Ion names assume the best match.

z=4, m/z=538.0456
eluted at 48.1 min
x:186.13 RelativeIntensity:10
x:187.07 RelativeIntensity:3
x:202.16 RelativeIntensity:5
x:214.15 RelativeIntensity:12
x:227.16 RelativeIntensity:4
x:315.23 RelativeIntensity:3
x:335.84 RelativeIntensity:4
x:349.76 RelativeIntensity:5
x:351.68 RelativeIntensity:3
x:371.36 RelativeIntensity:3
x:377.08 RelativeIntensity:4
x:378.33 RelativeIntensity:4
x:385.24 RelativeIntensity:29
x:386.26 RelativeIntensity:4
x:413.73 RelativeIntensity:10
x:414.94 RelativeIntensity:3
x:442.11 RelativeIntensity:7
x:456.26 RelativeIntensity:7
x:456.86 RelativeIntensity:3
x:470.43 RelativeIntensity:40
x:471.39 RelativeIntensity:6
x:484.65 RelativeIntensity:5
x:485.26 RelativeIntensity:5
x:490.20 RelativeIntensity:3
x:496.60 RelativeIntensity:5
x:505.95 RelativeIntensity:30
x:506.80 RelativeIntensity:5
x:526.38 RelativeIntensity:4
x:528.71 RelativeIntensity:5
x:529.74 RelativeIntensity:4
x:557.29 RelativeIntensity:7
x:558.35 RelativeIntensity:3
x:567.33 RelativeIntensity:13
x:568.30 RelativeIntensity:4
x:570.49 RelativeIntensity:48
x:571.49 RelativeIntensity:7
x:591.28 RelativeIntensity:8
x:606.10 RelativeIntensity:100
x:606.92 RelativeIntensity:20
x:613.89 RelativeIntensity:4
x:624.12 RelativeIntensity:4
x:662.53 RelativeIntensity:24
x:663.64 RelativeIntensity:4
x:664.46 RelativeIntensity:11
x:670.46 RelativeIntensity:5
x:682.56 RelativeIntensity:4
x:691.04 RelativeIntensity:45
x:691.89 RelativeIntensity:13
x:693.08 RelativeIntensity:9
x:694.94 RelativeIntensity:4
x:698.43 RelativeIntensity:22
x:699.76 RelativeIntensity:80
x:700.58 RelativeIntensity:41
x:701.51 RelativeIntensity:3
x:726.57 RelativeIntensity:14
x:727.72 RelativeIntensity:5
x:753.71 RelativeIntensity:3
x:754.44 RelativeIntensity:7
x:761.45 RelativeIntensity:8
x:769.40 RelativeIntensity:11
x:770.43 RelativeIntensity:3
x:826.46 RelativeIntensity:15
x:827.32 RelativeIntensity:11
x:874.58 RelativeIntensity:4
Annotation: 385.24 (b7^2), 413.73 (b8^2), 470.43 (b9^2), 505.95 (b10^2), 557.29 (y5), 558.35 (y5 iso1), 567.33 (b5), 568.30 (b5 iso1), 570.49 (y11^2), 606.10 (y12^2), 662.53 (y13^2), 691.04 (y14^2), 698.43 (b6), 726.57 (y15^2), 769.40 (b7), 770.43 (b7 iso1), 826.46 (b8)
Matches:
#1 IRPEAMAGLAAPTSILGTSHR (probable, 90%)
Mods: none
Formula: C92H157N29O28S
Precursor mass error: +2.8 ppm
Neutral mass: 2148.153 Da

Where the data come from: The biological source of the sample is Cutibacterium granulosum DSM 20700. Protein digestion was performed with trypsin. MS/MS on Orbitrap Fusion Lumos, fragmentation by CID. Fragment tolerance: 0.5 m/z.